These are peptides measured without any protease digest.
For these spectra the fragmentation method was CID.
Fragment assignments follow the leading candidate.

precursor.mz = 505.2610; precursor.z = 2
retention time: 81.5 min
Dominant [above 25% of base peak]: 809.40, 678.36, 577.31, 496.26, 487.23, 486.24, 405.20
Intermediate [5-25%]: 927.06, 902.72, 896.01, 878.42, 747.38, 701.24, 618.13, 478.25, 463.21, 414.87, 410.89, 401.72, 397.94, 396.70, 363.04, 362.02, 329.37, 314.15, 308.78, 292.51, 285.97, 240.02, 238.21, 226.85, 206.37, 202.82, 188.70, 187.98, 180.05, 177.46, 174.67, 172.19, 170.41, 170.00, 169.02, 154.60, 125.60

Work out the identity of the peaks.
577.31: y5; 678.36: y6 +T; 809.40: y7 +M; 405.20: y7^2; 747.38: b7; 878.42: b8 +M; 314.15: b3-H2O; 486.24: b5-H2O; 496.26: parent-H2O^2

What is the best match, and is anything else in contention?
VTMTASRML
Confidence: almost certain
Next best: none in contention